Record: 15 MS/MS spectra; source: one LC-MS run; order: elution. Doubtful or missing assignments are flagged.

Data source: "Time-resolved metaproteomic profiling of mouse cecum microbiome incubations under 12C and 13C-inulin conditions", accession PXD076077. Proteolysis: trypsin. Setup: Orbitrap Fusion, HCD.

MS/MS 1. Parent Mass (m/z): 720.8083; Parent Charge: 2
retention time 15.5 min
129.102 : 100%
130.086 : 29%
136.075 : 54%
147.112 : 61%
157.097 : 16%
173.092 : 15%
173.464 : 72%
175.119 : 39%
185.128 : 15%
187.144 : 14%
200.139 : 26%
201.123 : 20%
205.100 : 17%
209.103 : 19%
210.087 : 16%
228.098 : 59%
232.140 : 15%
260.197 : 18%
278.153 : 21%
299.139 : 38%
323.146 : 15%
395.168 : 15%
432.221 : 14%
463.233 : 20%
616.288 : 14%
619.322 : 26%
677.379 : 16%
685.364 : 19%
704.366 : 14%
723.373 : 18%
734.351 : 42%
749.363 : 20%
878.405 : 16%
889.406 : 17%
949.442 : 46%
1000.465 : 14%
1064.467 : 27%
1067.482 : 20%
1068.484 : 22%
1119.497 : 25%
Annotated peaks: 129.102 [y1-H2O], 130.086 [y1-NH3], 147.112 [y1], 228.098 [b3-H2O], 278.153 [y2], 463.233 [y4], 619.322 [y6], 734.351 [y7], 949.442 [y9], 1064.467 [y10]
ID: GSTMDSQN[Deamidated]GVNAMK
Reliability: firm, 99%
Mods: deamidation on N8
Explained intensity: 40%
Residues the ladder does not order: G1-M4, S6-Q7, G9-V10, N11-A12

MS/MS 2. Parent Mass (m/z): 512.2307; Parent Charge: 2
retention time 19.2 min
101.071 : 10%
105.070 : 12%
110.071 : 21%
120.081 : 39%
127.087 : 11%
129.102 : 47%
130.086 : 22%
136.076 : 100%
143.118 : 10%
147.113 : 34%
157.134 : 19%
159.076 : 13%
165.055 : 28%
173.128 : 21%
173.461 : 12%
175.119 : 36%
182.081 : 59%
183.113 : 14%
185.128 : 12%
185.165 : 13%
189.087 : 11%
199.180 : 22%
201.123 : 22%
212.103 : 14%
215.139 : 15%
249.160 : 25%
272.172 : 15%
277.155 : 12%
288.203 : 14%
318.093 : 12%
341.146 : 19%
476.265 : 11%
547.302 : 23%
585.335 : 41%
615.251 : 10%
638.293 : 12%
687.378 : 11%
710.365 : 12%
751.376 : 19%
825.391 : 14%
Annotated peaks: 110.071 [Imm-H], 136.076 [Imm-Y], 182.081 [y1], 615.251 [b5]
ID: ENHYAVGAY
Reliability: tentative, 40%

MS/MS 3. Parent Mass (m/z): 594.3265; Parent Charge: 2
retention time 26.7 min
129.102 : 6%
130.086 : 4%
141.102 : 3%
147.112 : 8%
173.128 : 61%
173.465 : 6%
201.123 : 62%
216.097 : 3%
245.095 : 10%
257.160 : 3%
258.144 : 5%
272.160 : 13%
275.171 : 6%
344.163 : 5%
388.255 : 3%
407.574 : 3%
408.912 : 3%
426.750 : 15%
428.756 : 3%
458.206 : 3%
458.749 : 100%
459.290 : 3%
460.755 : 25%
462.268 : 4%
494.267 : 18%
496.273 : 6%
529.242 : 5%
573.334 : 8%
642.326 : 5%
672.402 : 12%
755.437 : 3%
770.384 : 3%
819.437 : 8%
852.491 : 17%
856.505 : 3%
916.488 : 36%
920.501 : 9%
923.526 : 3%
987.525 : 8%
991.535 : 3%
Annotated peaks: 129.102 [y1-H2O], 130.086 [y1-NH3], 147.112 [y1], 173.128 [a2], 201.123 [b2], 245.095 [int PM[Oxidation]], 257.160 [y2-H2O], 258.144 [y2-NH3], 272.160 [b3], 275.171 [y2], 344.163 [int PM[Oxidation]V], 388.255 [y3], 426.750 [y8-CH4SO^2], 458.206 [int PM[Oxidation]VN], 458.749 [y8^2], 459.290 [y4], 462.268 [y9-CH4SO^2], 494.267 [y9^2], 529.242 [int PM[Oxidation]VNA], 573.334 [y5], 642.326 [int PM[Oxidation]VNAL], 672.402 [y6], 755.437 [y7-CH4SO], 819.437 [y7], 852.491 [y8-CH4SO], 916.488 [y8], 923.526 [y9-CH4SO], 987.525 [y9]
ID: SLAPM[Oxidation]VNALQK
Reliability: firm, 99%
Mods: oxidation on M5
Explained intensity: 86%
Residues the ladder does not order: S1-L2

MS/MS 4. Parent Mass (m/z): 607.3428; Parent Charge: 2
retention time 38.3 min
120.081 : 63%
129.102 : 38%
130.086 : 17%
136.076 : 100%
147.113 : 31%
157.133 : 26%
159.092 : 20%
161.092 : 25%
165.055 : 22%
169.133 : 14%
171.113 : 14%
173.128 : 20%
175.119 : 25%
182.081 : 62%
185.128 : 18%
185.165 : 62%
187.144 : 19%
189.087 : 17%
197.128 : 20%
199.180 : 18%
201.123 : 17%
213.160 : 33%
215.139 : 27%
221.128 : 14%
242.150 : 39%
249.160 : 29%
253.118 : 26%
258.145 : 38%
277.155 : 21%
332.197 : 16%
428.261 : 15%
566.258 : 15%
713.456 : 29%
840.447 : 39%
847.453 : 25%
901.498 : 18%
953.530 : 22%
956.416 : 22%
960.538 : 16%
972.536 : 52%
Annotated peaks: 129.102 [y1-H2O], 130.086 [y1-NH3], 136.076 [Imm-Y], 147.113 [y1], 258.145 [b3], 840.447 [y7], 953.530 [y8]
ID: SGIISYTLTQK picked at isotope +3
Reliability: fair, 75%

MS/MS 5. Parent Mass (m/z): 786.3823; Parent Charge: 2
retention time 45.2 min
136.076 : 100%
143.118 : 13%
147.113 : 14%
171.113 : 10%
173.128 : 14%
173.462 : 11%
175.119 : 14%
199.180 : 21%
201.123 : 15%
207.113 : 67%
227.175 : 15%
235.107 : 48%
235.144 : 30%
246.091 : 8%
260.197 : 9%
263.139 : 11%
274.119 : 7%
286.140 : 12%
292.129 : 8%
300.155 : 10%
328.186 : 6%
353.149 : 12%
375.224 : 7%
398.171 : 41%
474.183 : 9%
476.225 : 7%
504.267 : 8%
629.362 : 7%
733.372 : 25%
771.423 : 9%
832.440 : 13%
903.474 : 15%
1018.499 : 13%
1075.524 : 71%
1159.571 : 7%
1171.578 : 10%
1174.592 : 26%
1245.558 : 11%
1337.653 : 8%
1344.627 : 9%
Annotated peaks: 136.076 [Imm-Y], 143.118 [int AV-CO], 147.113 [y1], 171.113 [int AV], 173.128 [int VT-CO], 201.123 [int VT], 207.113 [a2], 235.107 [b2], 235.144 [int YV-CO], 260.197 [y2], 263.139 [int YV], 286.140 [int DAV], 375.224 [y3], 398.171 [b3], 474.183 [int TQED], 504.267 [y4], 733.372 [y6], 832.440 [y7], 903.474 [y8], 1018.499 [y9], 1075.524 [y10], 1174.592 [y11], 1337.653 [y12]
ID: SFYVGDAVTQEDIK
Reliability: fair, 80%
Other possibilities: SFYVGEGVTQEDIK, speculative, 20%

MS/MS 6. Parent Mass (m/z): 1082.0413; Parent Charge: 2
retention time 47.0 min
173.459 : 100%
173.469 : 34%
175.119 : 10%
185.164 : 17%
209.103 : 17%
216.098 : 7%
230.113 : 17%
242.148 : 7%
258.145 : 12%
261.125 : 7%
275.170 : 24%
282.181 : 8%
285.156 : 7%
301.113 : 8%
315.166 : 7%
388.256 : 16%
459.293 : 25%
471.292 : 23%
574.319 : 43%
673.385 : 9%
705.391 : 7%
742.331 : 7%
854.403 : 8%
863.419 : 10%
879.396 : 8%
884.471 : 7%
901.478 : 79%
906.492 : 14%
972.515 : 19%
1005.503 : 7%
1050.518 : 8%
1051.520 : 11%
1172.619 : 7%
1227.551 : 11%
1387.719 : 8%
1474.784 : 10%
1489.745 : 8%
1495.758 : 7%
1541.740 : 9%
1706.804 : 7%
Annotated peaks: 185.164 [a2], 216.098 [int TN], 242.148 [int LQ], 258.145 [y2-NH3], 275.170 [y2], 282.181 [b3-H2O], 315.166 [int NSL], 388.256 [y3], 459.293 [y4], 574.319 [y5], 673.385 [y6], 901.478 [y8], 972.515 [y9], 1172.619 [y11], 1387.719 [y13]
ID: IVSAGSC[Carbamidomethyl]TTNSLAPMVN[Deamidated]ALQK
Reliability: good, 90%
Mods: carbamidomethylation on C7 and deamidation on N17
Explained intensity: 44%
Residues the ladder does not order: I1-T8, T9-N10, S11-L12, P14-M15, Q20-K21

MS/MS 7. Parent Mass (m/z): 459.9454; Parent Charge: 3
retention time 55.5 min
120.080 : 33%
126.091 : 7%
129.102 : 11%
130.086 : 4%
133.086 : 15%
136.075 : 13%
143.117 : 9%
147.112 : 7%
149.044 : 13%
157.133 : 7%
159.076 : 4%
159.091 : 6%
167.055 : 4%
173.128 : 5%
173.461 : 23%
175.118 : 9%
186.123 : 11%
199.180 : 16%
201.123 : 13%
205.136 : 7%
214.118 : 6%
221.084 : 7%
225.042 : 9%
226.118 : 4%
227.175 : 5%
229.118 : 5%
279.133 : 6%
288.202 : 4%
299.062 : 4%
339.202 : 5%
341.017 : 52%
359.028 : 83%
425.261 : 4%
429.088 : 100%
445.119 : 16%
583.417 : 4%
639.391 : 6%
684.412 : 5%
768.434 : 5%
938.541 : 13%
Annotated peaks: 175.118 [y1], 199.180 [a2], 227.175 [b2], 288.202 [y2], 425.261 [y3], 639.391 [y5], 768.434 [y6], 938.541 [y8]
ID: LLNVGLETLHLR
Reliability: good, 90%
Mods: none
Explained intensity: 11%
Residues the ladder does not order: N3-V4, G5-L6, T8-L9

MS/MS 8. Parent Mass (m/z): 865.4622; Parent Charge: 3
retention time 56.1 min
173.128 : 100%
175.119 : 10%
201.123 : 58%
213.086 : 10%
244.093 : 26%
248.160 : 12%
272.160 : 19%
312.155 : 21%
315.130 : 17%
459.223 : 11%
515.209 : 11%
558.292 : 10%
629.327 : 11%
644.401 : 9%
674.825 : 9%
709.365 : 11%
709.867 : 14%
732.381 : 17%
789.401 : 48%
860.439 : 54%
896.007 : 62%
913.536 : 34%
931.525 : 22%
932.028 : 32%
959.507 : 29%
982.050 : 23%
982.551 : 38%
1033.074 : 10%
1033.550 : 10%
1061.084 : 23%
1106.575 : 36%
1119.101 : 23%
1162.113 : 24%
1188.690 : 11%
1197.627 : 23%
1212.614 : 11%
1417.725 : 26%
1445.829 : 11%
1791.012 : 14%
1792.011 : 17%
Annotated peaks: no ion series assigned
ID: no confident match

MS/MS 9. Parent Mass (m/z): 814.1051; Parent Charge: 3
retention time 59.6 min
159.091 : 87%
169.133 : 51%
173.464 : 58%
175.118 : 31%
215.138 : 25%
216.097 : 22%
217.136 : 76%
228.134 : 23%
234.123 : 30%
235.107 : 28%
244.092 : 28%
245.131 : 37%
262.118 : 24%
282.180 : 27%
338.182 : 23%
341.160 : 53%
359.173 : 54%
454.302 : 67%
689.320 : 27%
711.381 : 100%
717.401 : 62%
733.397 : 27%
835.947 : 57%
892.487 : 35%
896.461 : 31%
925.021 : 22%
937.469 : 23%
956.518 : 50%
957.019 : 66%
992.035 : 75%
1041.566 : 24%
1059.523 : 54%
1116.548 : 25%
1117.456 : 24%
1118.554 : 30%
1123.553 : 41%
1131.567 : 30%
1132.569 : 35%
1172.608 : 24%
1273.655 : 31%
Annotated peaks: 159.091 [Imm-W], 228.134 [int VAG], 341.160 [b3-H2O], 359.173 [b3], 835.947 [y17^2], 892.487 [y18^2], 956.518 [y20^2], 957.019 [y20^2 isotope], 992.035 [y21^2], 1041.566 [y22^2]
ID: ATWVAGALGGVRPEVM[Oxidation]GIGPVASTK
Reliability: tentative, 60%

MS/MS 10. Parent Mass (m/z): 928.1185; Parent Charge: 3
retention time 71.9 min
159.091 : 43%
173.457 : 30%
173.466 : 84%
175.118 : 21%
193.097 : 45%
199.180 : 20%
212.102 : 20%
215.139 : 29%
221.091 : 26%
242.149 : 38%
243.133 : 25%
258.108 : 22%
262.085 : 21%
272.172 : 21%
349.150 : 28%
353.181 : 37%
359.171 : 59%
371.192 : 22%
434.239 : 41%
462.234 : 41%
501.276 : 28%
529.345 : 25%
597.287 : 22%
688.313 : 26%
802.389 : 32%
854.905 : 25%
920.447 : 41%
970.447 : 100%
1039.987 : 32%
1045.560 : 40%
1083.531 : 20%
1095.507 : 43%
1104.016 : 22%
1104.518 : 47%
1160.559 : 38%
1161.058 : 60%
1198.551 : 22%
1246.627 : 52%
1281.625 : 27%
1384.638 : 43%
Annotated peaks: 175.118 [y1], 193.097 [a2], 221.091 [b2], 242.149 [int AGL], 349.150 [b4], 353.181 [int LQE-H2O], 371.192 [int LQE], 434.239 [a5], 462.234 [b5], 529.345 [y4], 1039.987 [y17^2], 1095.507 [y18-NH3^2], 1104.016 [y18^2], 1104.518 [y18^2 isotope], 1160.559 [y19^2], 1161.058 [y19^2 isotope]
ID: GYAGLLQEEIYEMHTTDVSDIIQR picked at isotope +1
Reliability: good, 90%
Mods: none
Explained intensity: 40%
Residues the ladder does not order: G1-Y2, A3-G4, E8-D20, I21-Q23

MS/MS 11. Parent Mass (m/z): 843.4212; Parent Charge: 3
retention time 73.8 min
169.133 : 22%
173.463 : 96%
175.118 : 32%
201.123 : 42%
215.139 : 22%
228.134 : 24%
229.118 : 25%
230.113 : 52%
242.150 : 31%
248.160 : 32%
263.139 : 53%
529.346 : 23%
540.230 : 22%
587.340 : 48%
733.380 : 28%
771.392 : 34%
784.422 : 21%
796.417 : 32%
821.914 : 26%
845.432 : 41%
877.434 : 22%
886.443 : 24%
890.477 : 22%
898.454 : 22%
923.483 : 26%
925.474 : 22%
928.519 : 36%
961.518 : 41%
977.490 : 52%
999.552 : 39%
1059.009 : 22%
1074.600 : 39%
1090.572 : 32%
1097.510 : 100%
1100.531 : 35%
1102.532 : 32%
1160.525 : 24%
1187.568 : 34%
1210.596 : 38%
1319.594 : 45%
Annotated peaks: 228.134 [int AVG], 248.160 [y2], 784.422 [b8], 796.417 [y8], 898.454 [b10], 925.474 [y9], 1097.510 [y11], 1100.531 [b12-H2O], 1187.568 [b13-H2O], 1210.596 [y12]
ID: QN[Deamidated]GSLIAVGGYGSLLGDEGSGYAITK
Reliability: fair, 80%
Other possibilities: Q[Deamidated]NGSLIAVGGYGSLLGDEGSGYAITK, speculative, 5%

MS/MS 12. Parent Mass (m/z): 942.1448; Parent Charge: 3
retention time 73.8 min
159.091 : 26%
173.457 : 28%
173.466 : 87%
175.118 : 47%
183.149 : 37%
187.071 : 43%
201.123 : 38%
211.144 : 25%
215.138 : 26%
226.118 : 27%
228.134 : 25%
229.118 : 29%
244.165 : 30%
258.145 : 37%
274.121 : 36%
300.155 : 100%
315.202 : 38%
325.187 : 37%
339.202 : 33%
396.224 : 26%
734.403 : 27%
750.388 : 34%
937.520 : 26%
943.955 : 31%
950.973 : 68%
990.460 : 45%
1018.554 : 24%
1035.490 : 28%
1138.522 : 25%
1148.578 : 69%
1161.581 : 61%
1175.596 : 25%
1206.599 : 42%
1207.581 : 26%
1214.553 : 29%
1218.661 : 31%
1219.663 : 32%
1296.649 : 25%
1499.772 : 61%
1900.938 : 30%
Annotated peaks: 175.118 [y1], 187.071 [b2], 300.155 [b3], 325.187 [int PIN], 396.224 [int PINA], 950.973 [y17^2], 990.460 [y8], 1148.578 [y21^2], 1900.938 [y17]
ID: DAIIDPINAPVNGTLDTISYADELHR picked at isotope +1
Reliability: tentative, 60%

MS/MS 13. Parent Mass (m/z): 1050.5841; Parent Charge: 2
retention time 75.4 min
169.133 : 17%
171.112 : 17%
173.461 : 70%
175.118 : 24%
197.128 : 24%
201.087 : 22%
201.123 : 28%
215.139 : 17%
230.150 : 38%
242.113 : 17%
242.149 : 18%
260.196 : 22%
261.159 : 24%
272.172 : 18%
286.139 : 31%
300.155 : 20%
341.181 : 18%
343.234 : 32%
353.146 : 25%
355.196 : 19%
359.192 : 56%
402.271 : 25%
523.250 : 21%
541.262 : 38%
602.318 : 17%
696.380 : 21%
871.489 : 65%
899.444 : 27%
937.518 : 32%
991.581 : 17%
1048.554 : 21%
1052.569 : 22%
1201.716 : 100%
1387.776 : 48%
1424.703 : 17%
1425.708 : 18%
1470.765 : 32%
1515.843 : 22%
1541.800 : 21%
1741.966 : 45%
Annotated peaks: 230.150 [b2], 242.149 [int VAA], 260.196 [y2], 341.181 [b3-H2O], 355.196 [int KEP], 359.192 [b3], 402.271 [y4], 602.318 [int PLYLD], 991.581 [y9], 1201.716 [y11], 1387.776 [y13], 1515.843 [y14]
ID: TKEPGAQGEPLYLDVVAALK picked at isotope +1
Reliability: good, 90%
Mods: none
Explained intensity: 34%
Residues the ladder does not order: T1-K2, P4-A6, G8-E9, P10-L11, Y12-V16, L19-K20

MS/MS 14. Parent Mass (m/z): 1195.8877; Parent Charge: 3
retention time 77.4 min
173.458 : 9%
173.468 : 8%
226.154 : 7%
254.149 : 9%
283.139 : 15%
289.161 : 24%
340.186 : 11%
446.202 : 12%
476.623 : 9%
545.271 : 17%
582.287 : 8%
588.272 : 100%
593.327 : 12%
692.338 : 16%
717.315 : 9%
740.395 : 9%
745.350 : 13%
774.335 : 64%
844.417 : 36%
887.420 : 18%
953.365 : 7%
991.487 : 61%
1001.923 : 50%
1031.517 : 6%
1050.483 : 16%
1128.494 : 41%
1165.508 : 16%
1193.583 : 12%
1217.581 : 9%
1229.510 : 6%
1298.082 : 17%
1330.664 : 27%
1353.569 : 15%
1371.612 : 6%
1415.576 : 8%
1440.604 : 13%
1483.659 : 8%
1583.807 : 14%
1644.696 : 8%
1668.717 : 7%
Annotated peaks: 1050.483 [b9], 1353.569 [y24^2], 1371.612 [b12]
ID: MLEFETKGNGTYLFGM[Oxidation]EESYGC[Carbamidomethyl]LTGTYARDK picked at isotope +1
Reliability: tentative, 45%

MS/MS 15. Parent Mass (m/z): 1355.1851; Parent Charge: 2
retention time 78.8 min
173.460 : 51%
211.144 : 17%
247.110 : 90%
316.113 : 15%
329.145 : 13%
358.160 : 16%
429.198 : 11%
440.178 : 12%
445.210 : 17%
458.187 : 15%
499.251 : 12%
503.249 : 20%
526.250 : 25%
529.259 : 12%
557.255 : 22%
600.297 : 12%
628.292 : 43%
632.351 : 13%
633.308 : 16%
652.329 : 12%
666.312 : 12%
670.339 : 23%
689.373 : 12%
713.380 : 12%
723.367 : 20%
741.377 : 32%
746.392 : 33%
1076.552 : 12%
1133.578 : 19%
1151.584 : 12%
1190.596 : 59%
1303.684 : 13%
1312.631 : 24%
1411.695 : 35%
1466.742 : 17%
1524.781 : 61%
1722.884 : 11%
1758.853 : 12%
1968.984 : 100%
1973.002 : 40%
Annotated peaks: 211.144 [int LP], 247.110 [y2], 316.113 [int ADE], 329.145 [b4], 358.160 [int DEL], 429.198 [int ADEL], 440.178 [b5-H2O], 445.210 [y4], 458.187 [b5], 503.249 [int PLYE], 600.297 [a7], 628.292 [b7], 632.351 [int PNAHVL], 666.312 [int PLYEY], 713.380 [a8], 723.367 [b8-H2O], 741.377 [b8], 1076.552 [y10], 1133.578 [y11], 1190.596 [y12], 1303.684 [y13], 1466.742 [y14], 1758.853 [y16], 1968.984 [y18]
ID: AAADELGLPLYEYLGGPNAHVLPTPM
Reliability: good, 90%
Mods: none
Explained intensity: 60%
Residues the ladder does not order: A1-D4, L6-G7, P9-L10, Y11-E12, P17-L22, P23-T24, P25-M26